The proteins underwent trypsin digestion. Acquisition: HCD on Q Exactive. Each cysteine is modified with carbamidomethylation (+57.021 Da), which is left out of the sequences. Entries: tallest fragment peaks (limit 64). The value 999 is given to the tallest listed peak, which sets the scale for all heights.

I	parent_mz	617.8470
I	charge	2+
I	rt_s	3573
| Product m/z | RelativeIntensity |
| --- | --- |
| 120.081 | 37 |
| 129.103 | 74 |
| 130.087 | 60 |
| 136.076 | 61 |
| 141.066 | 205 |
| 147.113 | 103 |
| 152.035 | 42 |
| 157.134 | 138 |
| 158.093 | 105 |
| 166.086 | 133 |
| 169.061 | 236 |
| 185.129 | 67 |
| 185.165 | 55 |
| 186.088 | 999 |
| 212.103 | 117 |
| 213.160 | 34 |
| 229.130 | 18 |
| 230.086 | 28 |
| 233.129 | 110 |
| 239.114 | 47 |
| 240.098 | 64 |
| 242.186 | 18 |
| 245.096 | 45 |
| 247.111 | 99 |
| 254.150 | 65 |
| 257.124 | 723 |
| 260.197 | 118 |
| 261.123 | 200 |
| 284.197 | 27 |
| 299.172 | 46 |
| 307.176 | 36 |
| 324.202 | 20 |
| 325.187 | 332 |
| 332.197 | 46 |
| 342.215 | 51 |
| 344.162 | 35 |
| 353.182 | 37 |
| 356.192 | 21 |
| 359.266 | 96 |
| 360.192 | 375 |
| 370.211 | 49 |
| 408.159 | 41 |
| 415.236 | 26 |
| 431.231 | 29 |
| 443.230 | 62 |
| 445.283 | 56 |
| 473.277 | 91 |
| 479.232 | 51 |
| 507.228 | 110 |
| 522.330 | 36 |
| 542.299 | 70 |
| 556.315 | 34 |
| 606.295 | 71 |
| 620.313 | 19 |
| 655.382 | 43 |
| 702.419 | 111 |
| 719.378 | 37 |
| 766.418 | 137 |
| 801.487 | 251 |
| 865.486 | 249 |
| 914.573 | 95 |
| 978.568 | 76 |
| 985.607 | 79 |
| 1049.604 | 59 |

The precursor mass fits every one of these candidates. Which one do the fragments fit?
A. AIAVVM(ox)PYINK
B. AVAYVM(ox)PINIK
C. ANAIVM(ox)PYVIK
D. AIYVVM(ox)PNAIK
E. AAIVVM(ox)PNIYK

Answer: C (ANAIVM(ox)PYVIK). Matched b and y ions by option: 2 for A, 2 for B, 11 for C, 4 for D and 1 for E.

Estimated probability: 0.99
Explained peaks:
147.113 → y(1)
260.197 → y(2)
359.266 → y(3)
522.330 → y(4)
766.418 → y(6)
865.486 → y(7)
978.568 → y(8)
1049.604 → y(9)
186.088 → b(2)
257.124 → b(3)
370.211 → b(4)
129.103 → y(1)-H2O
130.087 → y(1)-NH3
242.186 → y(2)-H2O
702.419 → y(6)-CH4SO
801.487 → y(7)-CH4SO
914.573 → y(8)-CH4SO
985.607 → y(9)-CH4SO
169.061 → b(2)-NH3
239.114 → b(3)-H2O
240.098 → b(3)-NH3
353.182 → b(4)-NH3
158.093 → a(2)
229.130 → a(3)
342.215 → a(4)
157.134 → int. AI-CO
185.129 → int. AI
185.165 → int. IV-CO
213.160 → int. IV
233.129 → int. PY-CO
245.096 → int. M(ox)P
247.111 → int. VM(ox)
261.123 → int. PY
284.197 → int. AIV
299.172 → int. NAI
344.162 → int. VM(ox)P
360.192 → int. PYV
408.159 → int. M(ox)PY
431.231 → int. AIVM(ox)
473.277 → int. PYVI
507.228 → int. VM(ox)PY
136.076 → Y immonium